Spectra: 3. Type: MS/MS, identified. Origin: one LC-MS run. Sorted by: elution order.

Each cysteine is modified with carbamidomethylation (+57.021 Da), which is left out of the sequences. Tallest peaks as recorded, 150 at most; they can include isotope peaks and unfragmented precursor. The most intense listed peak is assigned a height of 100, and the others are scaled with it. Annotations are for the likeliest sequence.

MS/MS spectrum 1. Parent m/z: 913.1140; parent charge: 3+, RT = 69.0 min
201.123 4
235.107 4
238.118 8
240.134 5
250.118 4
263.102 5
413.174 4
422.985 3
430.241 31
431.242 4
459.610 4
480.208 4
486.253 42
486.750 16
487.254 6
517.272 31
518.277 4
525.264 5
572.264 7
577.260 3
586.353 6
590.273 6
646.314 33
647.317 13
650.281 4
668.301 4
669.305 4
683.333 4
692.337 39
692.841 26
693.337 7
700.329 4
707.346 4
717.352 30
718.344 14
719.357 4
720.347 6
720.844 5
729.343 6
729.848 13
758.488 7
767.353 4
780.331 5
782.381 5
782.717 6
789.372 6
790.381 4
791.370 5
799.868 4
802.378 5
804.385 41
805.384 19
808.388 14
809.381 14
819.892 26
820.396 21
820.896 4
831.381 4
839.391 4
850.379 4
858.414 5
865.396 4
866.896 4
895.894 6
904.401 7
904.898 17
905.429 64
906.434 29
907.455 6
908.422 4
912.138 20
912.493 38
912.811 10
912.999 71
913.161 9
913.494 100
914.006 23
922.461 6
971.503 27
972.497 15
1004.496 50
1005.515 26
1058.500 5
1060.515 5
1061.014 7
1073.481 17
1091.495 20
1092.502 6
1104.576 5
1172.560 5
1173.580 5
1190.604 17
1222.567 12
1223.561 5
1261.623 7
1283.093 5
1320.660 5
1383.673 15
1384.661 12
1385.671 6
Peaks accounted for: 430.241 = y4+; 517.272 = y5+ +S; 646.314 = y6+ +E; 717.352 = y7+ +A; 804.385 = y8+ +S; 905.429 = y9+ +T; 1004.496 = y10+ +V; 1190.604 = y12+ +SV; 1261.623 = y13+ +A; 590.273 = b7+; 718.344 = b8+ +Q; 789.372 = b9+ +A; 1091.495 = b12+ +NST; 1173.580 = y12-NH3+; 572.264 = b7-H2O+; 700.329 = b8-H2O+; 1073.481 = b12-H2O+; 201.123 = int. VT; 431.242 = y4+ M+1; 518.277 = y5+ M+1; 647.317 = y6+ M+1; 790.381 = b9+ M+1; 805.384 = y8+ M+1; 906.434 = y9+ M+1; 1092.502 = b12+ M+1
Putative peptide: GTTATSAQANSTPTSVASVVTSAESPASR picked at isotope +1
Reliability: 90%
Species: Homo sapiens
Measured neutral mass: 2736.320 Da (M+1 peak)

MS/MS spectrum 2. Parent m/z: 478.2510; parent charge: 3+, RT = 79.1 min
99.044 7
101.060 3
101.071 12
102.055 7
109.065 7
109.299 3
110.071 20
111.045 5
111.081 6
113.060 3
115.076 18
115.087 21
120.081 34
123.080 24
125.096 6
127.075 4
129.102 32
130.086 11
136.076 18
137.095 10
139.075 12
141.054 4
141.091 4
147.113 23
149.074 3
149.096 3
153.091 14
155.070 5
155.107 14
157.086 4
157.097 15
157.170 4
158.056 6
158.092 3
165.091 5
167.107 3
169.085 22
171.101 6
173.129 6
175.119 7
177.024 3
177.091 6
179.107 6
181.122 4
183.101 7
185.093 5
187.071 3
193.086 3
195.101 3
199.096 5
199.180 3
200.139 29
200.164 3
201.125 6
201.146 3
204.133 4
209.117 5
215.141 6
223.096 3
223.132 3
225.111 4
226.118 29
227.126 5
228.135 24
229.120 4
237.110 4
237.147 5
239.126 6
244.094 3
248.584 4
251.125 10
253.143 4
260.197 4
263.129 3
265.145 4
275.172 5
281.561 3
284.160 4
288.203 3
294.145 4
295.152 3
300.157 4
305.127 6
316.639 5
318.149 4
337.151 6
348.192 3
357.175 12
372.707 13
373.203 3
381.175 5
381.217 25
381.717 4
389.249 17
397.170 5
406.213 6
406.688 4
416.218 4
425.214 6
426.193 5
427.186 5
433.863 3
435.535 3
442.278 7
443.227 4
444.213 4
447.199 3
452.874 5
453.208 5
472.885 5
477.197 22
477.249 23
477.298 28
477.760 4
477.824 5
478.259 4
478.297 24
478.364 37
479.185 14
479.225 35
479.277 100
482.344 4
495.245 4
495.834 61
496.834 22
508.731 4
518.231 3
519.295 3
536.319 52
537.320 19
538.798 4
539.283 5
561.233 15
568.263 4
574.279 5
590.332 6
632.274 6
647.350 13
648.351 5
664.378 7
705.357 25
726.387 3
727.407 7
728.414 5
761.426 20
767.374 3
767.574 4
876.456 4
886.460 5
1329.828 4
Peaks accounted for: 175.119 = y1+ +R; 288.203 = y2+ +I; 389.249 = y3+ +T; 536.319 = y4+ +F; 664.378 = y5+ +Q; 761.426 = y6+ +P; 381.217 = y6++; 876.456 = y7+ +D; 538.798 = y9++ +SI; 228.135 = b2+ +NL; 357.175 = b3+ +E; 444.213 = b4+ +S; 158.092 = y1-NH3+; 519.295 = y4-NH3+; 647.350 = y5-NH3+; 372.707 = y6-NH3++; 426.193 = b4-H2O+; 427.186 = b4-NH3+; 539.283 = b5-H2O+; 200.139 = a2+; 101.071 = imm(Q); 102.055 = imm(E); 120.081 = imm(F); 381.717 = y6++ M+1; 537.320 = y4+ M+1; 648.351 = y5-NH3+ M+1
Putative peptide: NLESIDPQFTIR
Reliability: 99%
Precursor mass error: -3.2 ppm
Species: Homo sapiens
Measured neutral mass: 1431.731 Da
Probably co-isolated: M[Oxidation]AVQDAVDALMQK/3 at m/z 479.24, with 147.113 = y1+; 275.172 = y2+; 318.149 = b3+; 406.213 = y3+; 561.233 = b5+; 590.332 = y5+; 632.274 = b6+; 705.357 = y6+

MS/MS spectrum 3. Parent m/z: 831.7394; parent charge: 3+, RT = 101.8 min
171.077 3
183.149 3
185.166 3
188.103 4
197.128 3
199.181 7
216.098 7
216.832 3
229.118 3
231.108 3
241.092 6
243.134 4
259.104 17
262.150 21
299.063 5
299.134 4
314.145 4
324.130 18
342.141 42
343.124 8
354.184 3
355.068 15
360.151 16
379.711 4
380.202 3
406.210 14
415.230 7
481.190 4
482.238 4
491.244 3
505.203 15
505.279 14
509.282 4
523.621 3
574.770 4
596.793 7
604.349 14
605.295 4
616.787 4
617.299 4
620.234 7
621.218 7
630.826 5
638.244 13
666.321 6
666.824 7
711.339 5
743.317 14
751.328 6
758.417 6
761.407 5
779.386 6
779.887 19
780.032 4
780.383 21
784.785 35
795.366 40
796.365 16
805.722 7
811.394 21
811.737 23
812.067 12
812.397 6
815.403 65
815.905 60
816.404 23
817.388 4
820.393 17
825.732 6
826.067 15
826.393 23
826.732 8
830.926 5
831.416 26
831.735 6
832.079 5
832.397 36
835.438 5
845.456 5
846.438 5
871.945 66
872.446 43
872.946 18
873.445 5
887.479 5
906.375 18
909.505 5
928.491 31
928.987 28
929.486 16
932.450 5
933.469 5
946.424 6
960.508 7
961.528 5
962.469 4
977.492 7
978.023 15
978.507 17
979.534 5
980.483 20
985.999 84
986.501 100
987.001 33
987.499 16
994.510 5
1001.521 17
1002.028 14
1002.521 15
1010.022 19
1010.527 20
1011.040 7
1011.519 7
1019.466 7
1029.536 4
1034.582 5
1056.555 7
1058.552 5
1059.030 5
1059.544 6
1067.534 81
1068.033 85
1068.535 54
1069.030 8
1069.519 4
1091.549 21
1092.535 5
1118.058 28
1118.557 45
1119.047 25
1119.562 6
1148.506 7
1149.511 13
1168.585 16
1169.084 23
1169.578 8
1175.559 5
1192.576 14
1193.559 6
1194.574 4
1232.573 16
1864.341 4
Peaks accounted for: 482.238 = y4+; 795.366 = y7+ +PSE; 980.483 = y9+ +GK; 1232.573 = y11+ +HD; 616.787 = y11++; 666.321 = y12++ +V; 779.887 = y14++ +NI; 815.403 = y15++ +A; 871.945 = y16++ +I; 928.491 = y17++ +L; 985.999 = y18++ +D; 1067.534 = y19++ +Y; 1118.058 = y20++ +T; 1168.585 = y21++ +T; 779.386 = y21+++; 259.104 = b2+ +[Carbamyl]-NT; 360.151 = b3+ +T; 638.244 = b5+ +YD; 751.328 = b6+ +L; 962.469 = y9-H2O+; 977.492 = y18-NH3++; 1059.030 = y19-NH3++; 241.092 = b2-H2O+; 342.141 = b3-H2O+; 343.124 = b3-NH3+; 505.203 = b4-H2O+; 620.234 = b5-H2O+; 621.218 = b5-NH3+; 933.469 = b17-NH3++; 231.108 = a2+; 825.732 = parent-H2O+++; 826.067 = parent-NH3+++; 831.735 = parent+++; 229.118 = int. DL; 666.824 = y12++ M+1; 780.383 = y14++ M+1; 796.365 = y7+ M+1; 815.905 = y15++ M+1; 816.404 = y15++ M+2; 872.446 = y16++ M+1; 872.946 = y16++ M+2; 873.445 = y16++ M+3; 928.987 = y17++ M+1; 929.486 = y17++ M+2; 986.501 = y18++ M+1; 987.001 = y18++ M+2; 987.499 = y18++ M+3; 1068.033 = y19++ M+1; 1068.535 = y19++ M+2; 1069.030 = y19++ M+3; 1118.557 = y20++ M+1; 1169.084 = y21++ M+1; 1169.578 = y21++ M+2
Putative peptide: [Carbamyl]-NTTYDLIANIVHDGKPSEGSYR
Reliability: 99%
Precursor mass error: +1.3 ppm
Species: Homo sapiens
Measured neutral mass: 2492.196 Da

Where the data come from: The sample was sourced from Homo sapiens. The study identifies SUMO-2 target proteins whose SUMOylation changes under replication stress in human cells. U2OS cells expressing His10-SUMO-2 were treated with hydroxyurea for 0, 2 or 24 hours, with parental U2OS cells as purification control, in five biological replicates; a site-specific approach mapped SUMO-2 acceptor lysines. Sample details: strain: U2OS; treatment: hydroxyurea; time: 24 h; extract: His10-SUMO-2 conjugate purification (denaturing). Proteolytic enzyme: trypsin. Fragmentation method: HCD.